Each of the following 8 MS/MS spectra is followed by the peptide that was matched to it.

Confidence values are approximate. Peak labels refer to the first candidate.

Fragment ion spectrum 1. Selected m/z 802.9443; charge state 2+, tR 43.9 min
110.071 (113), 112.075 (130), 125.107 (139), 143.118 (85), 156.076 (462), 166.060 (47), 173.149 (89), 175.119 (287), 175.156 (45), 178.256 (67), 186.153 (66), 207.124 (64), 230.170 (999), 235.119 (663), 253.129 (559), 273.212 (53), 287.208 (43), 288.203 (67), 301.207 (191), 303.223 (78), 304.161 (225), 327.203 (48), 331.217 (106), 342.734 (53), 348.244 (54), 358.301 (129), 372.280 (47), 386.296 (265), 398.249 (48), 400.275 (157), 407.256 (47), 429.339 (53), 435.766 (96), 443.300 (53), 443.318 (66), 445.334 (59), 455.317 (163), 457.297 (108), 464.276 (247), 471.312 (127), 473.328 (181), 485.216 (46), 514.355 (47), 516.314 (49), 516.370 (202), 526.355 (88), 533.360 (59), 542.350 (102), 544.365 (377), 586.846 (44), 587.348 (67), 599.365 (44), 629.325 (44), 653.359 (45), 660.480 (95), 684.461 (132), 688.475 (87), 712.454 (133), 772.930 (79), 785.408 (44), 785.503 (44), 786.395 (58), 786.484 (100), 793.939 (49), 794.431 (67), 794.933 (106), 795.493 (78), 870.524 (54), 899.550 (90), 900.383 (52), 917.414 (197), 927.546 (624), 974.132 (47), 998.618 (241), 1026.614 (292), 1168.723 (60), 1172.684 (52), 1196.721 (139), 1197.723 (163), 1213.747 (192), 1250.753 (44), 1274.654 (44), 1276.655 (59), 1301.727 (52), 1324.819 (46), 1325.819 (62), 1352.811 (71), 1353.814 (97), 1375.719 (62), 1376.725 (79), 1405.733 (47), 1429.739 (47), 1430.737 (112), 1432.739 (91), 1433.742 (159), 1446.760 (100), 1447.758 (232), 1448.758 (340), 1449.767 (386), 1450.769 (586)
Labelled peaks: 230.170 is tag ion, 1026.614 is b5-H2O, 175.119 is y1, 304.161 is y2, 917.414 is y7, 457.297 is b4²⁺, 331.217 is b1, 794.933 is parent-NH3²⁺ 13C, 660.480 is a2, 688.475 is b2, 303.223 is a1, 794.431 is parent-NH3²⁺, 1172.684 is b6, 900.383 is y7-NH3, 1301.727 is b7, 793.939 is parent-H2O²⁺, 629.325 is y8-NH3²⁺, 586.846 is b6²⁺
Top hit: [+229.1629]-TK[+229.1629]PQMQEER
Estimated probability: 90%
Competing matches: none
Calculated mass: 1603.8758 Da; Observed mass: 1603.874 Da

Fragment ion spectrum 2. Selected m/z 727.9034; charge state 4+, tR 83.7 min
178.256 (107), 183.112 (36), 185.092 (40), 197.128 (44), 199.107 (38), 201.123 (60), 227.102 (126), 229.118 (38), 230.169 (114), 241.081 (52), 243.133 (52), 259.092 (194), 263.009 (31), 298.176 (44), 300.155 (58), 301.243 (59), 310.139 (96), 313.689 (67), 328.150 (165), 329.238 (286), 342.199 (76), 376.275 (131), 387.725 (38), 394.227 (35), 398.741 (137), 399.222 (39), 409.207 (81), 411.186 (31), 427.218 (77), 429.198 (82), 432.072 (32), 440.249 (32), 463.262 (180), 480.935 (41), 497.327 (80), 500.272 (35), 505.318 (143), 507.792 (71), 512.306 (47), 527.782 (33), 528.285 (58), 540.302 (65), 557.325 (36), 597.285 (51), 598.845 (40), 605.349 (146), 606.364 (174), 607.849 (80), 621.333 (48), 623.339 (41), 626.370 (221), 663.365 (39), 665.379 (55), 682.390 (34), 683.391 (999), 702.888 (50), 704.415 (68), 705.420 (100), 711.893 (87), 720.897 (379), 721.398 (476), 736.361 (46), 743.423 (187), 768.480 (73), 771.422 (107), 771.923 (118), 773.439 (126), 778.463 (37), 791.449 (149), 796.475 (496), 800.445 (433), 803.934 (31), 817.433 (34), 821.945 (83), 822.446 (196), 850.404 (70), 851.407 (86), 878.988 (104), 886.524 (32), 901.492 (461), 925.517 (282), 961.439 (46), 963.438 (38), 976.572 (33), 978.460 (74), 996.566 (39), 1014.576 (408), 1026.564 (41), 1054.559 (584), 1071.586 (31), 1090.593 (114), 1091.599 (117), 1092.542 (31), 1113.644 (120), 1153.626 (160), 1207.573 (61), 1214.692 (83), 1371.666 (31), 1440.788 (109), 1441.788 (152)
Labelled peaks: 683.391 is b5, 1054.559 is b8, 796.475 is b6, 721.398 is y11²⁺ 13C, 901.492 is y6, 800.445 is y5, 1014.576 is y7, 720.897 is y11²⁺, 329.238 is b1, 925.517 is b7, 626.370 is b4, 259.092 is int(EE), 743.423 is y4, 606.364 is y3, 328.150 is int(TPE), 1153.626 is b9, 1441.788 is y11 13C, 505.318 is y2, 376.275 is y1, 227.102 is int(PE), 1113.644 is y8, 771.923 is y12²⁺ 13C, 230.169 is tag ion, 1440.788 is y11, 771.422 is y12²⁺, 310.139 is int(TPE-H2O), 711.893 is y11-H2O²⁺, 1214.692 is y9, 821.945 is y13²⁺, 429.198 is int(EGLE), 607.849 is y9²⁺, 497.327 is b3, 427.218 is int(PETV), 342.199 is int(EVL), 768.480 is a6, 507.792 is y7²⁺, 540.302 is int(PETVL), 201.123 is int(TV), 301.243 is a1, 300.155 is int(EGL), 665.379 is b5-H2O, 243.133 is int(LE), 241.081 is int(EE-H2O), 597.285 is int(PAEGLE), 480.935 is y11³⁺, 1026.564 is a8, 598.845 is y9-H2O²⁺, 996.566 is y7-H2O, 663.365 is y10-H2O²⁺, 229.118 is int(EV), 199.107 is int(TP), 778.463 is b6-H2O, 183.112 is int(TV-H2O), 557.325 is y8²⁺
Top hit: [+229.1629]-VPAEGLEEVLTTPETVLTGHTEK[+229.1629]
Estimated probability: 99%
Competing matches: none
Calculated mass: 2907.5847 Da; Observed mass: 2907.584 Da

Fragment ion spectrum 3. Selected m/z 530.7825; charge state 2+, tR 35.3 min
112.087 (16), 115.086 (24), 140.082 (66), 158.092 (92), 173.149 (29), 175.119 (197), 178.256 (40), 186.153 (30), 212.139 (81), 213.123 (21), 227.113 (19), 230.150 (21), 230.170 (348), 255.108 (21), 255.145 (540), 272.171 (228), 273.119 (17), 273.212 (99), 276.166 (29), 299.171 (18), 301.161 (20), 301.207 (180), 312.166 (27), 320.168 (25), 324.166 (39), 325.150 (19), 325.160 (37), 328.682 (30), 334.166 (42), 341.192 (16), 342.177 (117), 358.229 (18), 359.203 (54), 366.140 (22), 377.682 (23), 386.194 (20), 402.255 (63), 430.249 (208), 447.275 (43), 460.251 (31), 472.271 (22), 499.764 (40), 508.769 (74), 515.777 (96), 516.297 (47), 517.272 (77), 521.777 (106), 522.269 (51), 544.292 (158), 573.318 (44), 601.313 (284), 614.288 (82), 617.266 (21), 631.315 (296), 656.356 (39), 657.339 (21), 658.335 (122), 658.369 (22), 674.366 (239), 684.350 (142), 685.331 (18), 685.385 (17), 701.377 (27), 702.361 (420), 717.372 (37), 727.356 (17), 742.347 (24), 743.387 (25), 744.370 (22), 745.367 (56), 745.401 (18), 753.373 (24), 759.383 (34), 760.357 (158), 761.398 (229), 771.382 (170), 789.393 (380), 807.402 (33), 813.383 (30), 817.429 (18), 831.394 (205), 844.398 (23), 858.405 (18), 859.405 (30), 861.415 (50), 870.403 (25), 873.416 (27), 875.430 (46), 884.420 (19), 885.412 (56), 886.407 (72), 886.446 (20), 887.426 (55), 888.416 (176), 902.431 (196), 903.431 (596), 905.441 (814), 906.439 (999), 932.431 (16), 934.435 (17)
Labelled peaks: 255.145 is y2-NH3, 702.361 is b5, 789.393 is b6, 230.170 is tag ion, 631.315 is y6, 601.313 is b4, 674.366 is a5, 761.398 is a6, 272.171 is y2, 430.249 is b2, 175.119 is y1, 301.207 is b1, 771.382 is b6-H2O, 544.292 is b3, 760.357 is y7, 684.350 is b5-H2O, 342.177 is y3-NH3, 521.777 is parent-H2O²⁺, 273.212 is a1, 158.092 is y1-NH3, 614.288 is y6-NH3, 517.272 is y5, 402.255 is a2, 359.203 is y3, 522.269 is parent-NH3²⁺, 516.297 is a3, 573.318 is a4, 460.251 is y4, 742.347 is y7-H2O, 255.108 is int(NGT-H2O), 886.446 is b7, 685.331 is b5-NH3, 273.119 is int(NGT), 341.192 is y3-H2O, 112.087 is imm. R-NH3
Top hit: [+229.1629]-AENGTSPR
Estimated probability: 99%
Competing matches: none
Calculated mass: 1059.5512 Da; Observed mass: 1059.550 Da

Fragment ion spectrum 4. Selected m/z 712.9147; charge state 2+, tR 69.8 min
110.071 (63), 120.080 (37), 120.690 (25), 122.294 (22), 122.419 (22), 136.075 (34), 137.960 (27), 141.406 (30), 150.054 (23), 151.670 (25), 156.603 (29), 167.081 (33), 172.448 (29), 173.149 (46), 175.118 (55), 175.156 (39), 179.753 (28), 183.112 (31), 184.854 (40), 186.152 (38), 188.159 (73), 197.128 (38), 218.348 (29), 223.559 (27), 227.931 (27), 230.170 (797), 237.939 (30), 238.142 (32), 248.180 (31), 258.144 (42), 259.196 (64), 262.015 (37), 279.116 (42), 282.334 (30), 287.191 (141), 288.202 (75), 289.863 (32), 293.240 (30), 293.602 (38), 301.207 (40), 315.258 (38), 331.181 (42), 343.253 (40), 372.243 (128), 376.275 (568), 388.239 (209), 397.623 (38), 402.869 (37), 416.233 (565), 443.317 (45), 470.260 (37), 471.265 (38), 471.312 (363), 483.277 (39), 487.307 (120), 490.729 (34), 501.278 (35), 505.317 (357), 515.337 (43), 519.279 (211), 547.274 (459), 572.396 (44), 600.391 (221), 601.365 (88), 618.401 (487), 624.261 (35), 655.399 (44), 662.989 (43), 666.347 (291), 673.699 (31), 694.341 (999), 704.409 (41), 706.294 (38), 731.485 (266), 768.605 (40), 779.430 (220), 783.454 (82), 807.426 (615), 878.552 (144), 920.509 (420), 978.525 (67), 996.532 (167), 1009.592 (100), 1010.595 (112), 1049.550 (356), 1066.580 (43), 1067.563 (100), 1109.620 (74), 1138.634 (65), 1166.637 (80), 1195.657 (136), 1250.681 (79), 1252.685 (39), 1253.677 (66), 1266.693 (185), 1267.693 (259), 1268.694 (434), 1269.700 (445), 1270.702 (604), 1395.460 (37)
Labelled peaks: 694.341 is b4, 230.170 is tag ion, 807.426 is b5, 376.275 is y1, 416.233 is b2, 618.401 is y3, 547.274 is b3, 920.509 is b6, 505.317 is y2, 1049.550 is b7, 666.347 is a4, 731.485 is y4, 600.391 is y3-H2O, 779.430 is a5, 519.279 is a3, 388.239 is a2, 878.552 is y5, 287.191 is b1, 487.307 is y2-H2O, 1010.595 is y6 13C, 1009.592 is y6, 1138.634 is y7, 259.196 is a1, 279.116 is int(MF), 120.080 is imm. F
Top hit: [+229.1629]-GEMFILEK[+229.1629]
Estimated probability: 99%
Competing matches: none
Calculated mass: 1423.8151 Da; Observed mass: 1423.815 Da

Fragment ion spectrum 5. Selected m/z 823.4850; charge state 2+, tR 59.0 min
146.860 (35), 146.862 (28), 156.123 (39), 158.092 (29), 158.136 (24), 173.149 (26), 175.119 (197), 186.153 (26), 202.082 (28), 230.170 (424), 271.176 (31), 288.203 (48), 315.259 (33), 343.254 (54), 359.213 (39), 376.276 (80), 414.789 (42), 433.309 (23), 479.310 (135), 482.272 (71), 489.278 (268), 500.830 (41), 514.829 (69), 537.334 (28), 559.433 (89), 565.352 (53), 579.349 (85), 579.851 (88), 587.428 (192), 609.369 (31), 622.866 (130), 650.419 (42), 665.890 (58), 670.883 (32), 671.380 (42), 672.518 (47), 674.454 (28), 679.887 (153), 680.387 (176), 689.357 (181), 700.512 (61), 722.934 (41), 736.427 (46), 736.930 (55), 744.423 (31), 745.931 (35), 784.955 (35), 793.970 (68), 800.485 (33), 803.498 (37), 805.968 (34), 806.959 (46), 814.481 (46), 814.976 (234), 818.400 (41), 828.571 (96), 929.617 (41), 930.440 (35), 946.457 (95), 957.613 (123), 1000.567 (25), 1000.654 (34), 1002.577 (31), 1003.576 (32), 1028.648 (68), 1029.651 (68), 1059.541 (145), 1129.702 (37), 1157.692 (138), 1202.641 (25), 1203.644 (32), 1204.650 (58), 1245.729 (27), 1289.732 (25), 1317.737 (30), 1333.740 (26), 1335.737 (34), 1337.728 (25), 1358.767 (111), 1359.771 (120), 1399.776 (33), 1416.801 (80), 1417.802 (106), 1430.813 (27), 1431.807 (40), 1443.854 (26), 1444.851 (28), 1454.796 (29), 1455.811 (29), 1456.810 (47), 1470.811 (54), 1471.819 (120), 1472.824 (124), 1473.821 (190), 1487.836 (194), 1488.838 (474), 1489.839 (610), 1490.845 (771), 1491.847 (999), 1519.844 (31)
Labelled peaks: 230.170 is tag ion, 489.278 is y4, 814.976 is parent-NH3²⁺, 175.119 is y1, 587.428 is b1, 689.357 is y6, 680.387 is b8²⁺ 13C, 679.887 is b8²⁺, 1059.541 is y9, 1157.692 is b6, 622.866 is b7²⁺, 957.613 is b4, 1359.771 is b8 13C, 1358.767 is b8, 828.571 is b3, 946.457 is y8, 559.433 is a1, 579.851 is b6²⁺ 13C, 579.349 is b6²⁺, 514.829 is b5²⁺, 1029.651 is b5 13C, 1028.648 is b5, 700.512 is b2, 736.930 is b9²⁺ 13C, 288.203 is y2, 672.518 is a2, 736.427 is b9²⁺, 814.481 is parent-H2O²⁺, 671.380 is b8-NH3²⁺, 929.617 is a4, 818.400 is y7, 1129.702 is a6, 1000.654 is a5, 670.883 is b8-H2O²⁺, 271.176 is y2-NH3, 158.092 is y1-NH3
Top hit: [+229.1629]-K[+229.1629]LQEAESNLR
Estimated probability: 99%
Competing matches: none
Calculated mass: 1644.9565 Da; Observed mass: 1644.955 Da

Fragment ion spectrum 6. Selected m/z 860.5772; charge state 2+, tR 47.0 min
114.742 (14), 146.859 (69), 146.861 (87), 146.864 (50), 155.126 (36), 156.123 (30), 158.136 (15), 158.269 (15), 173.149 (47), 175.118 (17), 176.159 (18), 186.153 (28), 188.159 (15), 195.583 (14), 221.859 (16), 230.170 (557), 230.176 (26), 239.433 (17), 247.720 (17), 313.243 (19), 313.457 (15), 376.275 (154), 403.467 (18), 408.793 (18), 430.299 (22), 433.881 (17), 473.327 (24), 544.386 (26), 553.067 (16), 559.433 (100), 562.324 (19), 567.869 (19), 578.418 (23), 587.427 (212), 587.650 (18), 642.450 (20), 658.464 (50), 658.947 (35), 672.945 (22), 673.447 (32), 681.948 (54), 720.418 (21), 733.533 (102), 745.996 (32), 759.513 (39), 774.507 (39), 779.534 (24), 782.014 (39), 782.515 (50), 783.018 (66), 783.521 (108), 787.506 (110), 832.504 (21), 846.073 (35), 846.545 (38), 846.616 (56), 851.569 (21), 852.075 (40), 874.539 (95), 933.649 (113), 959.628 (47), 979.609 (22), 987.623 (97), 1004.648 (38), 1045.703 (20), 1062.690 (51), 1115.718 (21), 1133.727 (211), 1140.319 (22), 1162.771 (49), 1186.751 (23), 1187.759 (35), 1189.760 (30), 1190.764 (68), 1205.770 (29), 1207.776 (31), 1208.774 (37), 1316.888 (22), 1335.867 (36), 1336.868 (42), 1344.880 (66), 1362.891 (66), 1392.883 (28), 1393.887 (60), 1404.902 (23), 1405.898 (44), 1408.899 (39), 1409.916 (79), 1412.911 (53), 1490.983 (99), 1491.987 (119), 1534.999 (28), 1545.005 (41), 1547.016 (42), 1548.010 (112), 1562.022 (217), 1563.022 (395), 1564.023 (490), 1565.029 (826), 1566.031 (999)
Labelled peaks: 230.170 is tag ion, 587.427 is b1, 1133.727 is y6, 376.275 is y1, 933.649 is y4, 787.506 is b3, 733.533 is y2, 559.433 is a1, 987.623 is b5, 874.539 is b4, 1344.880 is b6, 846.616 is y3, 1062.690 is y5, 658.464 is b2, 959.628 is a5, 852.075 is parent-H2O²⁺ 13C, 759.513 is a3, 846.545 is a4, 673.447 is b6²⁺ 13C, 672.945 is b6²⁺, 1316.888 is a6, 1115.718 is y6-H2O, 851.569 is parent-H2O²⁺
Top hit: [+229.1629]-K[+229.1629]AESLK[+229.1629]K[+229.1629]
Estimated probability: 99%
Competing matches: none
Calculated mass: 1719.1430 Da; Observed mass: 1719.140 Da

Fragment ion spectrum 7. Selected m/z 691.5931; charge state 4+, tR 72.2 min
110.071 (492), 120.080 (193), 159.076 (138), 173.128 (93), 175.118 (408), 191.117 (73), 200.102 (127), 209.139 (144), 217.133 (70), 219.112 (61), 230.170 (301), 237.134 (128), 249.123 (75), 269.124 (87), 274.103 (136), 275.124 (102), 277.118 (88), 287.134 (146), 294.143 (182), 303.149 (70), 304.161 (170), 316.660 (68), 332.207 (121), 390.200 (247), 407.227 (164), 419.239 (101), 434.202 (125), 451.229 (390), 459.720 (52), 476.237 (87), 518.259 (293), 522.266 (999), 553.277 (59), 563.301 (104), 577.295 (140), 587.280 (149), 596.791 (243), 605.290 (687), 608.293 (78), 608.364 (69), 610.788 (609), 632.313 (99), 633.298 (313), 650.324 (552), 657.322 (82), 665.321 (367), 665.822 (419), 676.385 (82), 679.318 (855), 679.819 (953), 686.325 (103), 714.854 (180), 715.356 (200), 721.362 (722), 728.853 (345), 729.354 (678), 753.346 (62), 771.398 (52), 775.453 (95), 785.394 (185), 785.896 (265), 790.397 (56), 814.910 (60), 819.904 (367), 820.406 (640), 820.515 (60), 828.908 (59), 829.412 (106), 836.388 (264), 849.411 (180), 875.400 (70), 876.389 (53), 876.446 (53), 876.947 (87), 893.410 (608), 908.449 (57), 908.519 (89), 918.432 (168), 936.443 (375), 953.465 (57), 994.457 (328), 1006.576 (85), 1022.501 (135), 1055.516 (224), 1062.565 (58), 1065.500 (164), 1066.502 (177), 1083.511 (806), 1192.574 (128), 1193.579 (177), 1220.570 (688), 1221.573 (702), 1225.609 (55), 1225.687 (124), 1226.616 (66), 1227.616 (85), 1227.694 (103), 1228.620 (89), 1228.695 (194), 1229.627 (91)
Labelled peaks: 522.266 is y4, 679.819 is b9²⁺ 13C, 679.318 is b9²⁺, 1083.511 is b7, 721.362 is y6, 1221.573 is b8 13C, 1220.570 is b8, 605.290 is b3, 820.406 is b12-H2O²⁺ 13C, 610.788 is b8²⁺, 893.410 is y8, 650.324 is y5, 110.071 is imm. H, 175.118 is y1, 451.229 is y3, 936.443 is b6, 819.904 is b12-H2O²⁺, 728.853 is b10²⁺, 994.457 is y9, 633.298 is y5-NH3, 230.170 is tag ion, 518.259 is b2, 785.896 is b11²⁺ 13C, 836.388 is y7, 390.200 is b1, 1055.516 is a7, 120.080 is imm. F, 785.394 is b11²⁺, 849.411 is b5, 1193.579 is a8 13C, 1066.502 is b7-H2O 13C, 304.161 is y2, 918.432 is b6-H2O, 1065.500 is b7-H2O, 587.280 is b3-H2O, 287.134 is y2-NH3, 209.139 is int(HV-CO), 577.295 is a3, 159.076 is int(TG), 274.103 is int(TGD), 1022.501 is y18-H2O²⁺, 1192.574 is a8, 237.134 is int(HV), 200.102 is int(AQ), 434.202 is y3-NH3, 829.412 is b12²⁺ 13C, 275.124 is int(HH), 632.313 is y5-H2O, 277.118 is int(FE), 876.947 is b13-H2O²⁺ 13C, 249.123 is int(FE-CO), 191.117 is int(AF-CO), 875.400 is y8-H2O, 316.660 is y5-H2O²⁺, 753.346 is int(PFSFHH), 219.112 is int(AF), 828.908 is b12²⁺, 908.449 is a6, 876.389 is y8-NH3, 876.446 is b13-H2O²⁺
Top hit: [+229.1629]-C[+57.0215]QSPFSFHHVLSLTGDAQAFER
Estimated probability: 99%
Competing matches: none
Calculated mass: 2762.3438 Da; Observed mass: 2762.343 Da

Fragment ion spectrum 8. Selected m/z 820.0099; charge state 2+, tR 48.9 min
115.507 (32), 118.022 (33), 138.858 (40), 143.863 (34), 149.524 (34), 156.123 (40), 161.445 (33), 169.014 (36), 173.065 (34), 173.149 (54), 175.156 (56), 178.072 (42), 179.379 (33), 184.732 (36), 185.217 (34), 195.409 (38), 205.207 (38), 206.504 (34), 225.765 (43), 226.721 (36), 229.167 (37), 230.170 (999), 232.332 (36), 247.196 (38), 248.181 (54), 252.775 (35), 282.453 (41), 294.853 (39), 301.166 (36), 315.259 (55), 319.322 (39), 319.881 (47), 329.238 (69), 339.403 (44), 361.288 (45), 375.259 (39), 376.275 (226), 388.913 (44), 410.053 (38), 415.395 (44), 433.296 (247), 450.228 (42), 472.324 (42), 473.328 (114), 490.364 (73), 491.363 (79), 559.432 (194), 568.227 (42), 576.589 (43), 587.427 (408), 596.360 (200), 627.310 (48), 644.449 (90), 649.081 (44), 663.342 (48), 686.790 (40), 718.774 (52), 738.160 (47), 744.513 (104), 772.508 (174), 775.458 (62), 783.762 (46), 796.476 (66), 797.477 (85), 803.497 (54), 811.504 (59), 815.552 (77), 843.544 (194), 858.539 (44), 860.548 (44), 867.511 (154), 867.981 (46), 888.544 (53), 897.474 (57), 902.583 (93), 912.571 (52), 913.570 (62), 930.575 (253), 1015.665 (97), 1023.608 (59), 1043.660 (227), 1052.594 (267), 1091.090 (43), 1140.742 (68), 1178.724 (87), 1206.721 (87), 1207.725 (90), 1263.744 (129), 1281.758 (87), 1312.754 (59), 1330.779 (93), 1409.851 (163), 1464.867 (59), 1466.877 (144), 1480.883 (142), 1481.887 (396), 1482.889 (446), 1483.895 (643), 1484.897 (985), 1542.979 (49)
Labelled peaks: 230.170 is tag ion, 587.427 is b1, 1052.594 is y8, 930.575 is b5, 433.296 is y2, 1043.660 is b6, 376.275 is y1, 596.360 is y3, 843.544 is b4, 559.432 is a1, 772.508 is b3, 867.511 is y6, 1263.744 is b8, 744.513 is a3, 1015.665 is a6, 902.583 is a5, 1207.725 is b7 13C, 644.449 is b2, 1178.724 is a7, 1206.721 is b7, 815.552 is a4, 796.476 is y5, 811.504 is parent-NH3²⁺, 912.571 is b5-H2O
Top hit: [+229.1629]-K[+229.1629]GQASLYGK[+229.1629]
Estimated probability: 99%
Competing matches: none
Calculated mass: 1638.0073 Da; Observed mass: 1638.005 Da

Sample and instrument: The study covers Homo sapiens and Bos taurus. The study maps C-terminal cyclic imide post-translational modifications in proteins and tests whether the E3 ligase adaptor cereblon recognises them as degrons. Proteomes of tissues (red blood cells, bovine lens) and human cell lines were profiled by TMT-labelled quantitative proteomics to see how cereblon regulates these modifications globally. Conditions of this sample: strain: MM.1S; material: cells. Digestion enzyme: trypsin. The mass spectrometer used was Orbitrap Fusion Lumos, with HCD as the fragmentation method.